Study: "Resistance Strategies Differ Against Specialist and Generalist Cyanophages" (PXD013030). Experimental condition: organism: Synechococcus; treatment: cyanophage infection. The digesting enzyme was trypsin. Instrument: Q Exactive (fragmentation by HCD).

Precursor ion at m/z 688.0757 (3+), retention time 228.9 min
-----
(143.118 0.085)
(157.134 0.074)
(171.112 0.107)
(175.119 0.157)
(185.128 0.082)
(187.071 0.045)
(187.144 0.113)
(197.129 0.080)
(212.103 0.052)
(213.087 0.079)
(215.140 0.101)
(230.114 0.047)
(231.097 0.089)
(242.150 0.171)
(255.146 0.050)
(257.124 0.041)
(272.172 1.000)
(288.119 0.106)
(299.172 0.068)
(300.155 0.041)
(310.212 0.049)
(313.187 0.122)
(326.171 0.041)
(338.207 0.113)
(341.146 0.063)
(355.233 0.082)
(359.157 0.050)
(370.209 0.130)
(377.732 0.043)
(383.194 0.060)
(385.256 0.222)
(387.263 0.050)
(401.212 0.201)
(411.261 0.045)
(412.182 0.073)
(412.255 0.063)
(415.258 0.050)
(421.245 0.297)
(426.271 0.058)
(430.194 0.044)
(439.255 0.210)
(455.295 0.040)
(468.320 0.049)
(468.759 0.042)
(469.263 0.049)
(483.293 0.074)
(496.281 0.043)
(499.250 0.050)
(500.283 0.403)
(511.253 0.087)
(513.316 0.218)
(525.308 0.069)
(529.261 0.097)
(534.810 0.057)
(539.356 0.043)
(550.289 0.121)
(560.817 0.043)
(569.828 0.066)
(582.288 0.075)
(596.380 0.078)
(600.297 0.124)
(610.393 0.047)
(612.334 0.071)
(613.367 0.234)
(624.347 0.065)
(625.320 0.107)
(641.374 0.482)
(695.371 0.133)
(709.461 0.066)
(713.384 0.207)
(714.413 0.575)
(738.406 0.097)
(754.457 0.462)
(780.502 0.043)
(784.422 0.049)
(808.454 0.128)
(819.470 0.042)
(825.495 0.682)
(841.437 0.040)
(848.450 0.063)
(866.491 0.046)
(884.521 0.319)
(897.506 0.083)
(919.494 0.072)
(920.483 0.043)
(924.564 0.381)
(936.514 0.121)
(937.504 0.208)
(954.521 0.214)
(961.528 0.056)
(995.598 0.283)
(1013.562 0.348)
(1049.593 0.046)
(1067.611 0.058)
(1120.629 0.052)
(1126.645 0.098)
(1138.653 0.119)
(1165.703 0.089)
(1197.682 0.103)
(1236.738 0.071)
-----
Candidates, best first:
1. AGTEAVALIAGLAVALQQLPR: 99%
Formula: C92H160N26O27 | Precursor mass error: +5.2 ppm | Share of listed intensity explained: 58% | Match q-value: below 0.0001 | Observed mass: 2061.205 Da
Fragment matches:
143.118: internal AV-CO
157.134: internal AL-CO
171.112: internal AV
175.119: y1
185.128: internal AL
212.103: b3-H2O
213.087: internal TE-H2O
230.114: b3
231.097: internal TE
242.150: internal LQ
255.146: y2-NH3
257.124: internal QQ
272.172: y2
288.119: internal GTE
300.155: internal EAV
313.187: internal ALQ
341.146: b4-H2O
355.233: internal AVAL
359.157: b4
370.209: internal LQQ
377.732: y6 2+
385.256: y3
412.182: b5-H2O
412.255: internal VALQ
430.194: b5
483.293: internal LQQL
511.253: b6-H2O
513.316: y4
529.261: b6
582.288: b7-H2O
600.297: b7
624.347: y5-NH3
641.374: y5
695.371: b8-H2O
713.384: b8
754.457: y6
808.454: b9-H2O
825.495: y7
897.506: b10
924.564: y8
936.514: b11-H2O
954.521: b11
995.598: y9
1049.593: b12-H2O
1067.611: b12
1120.629: b13-H2O
1138.653: b13
1165.703: y11
1236.738: y12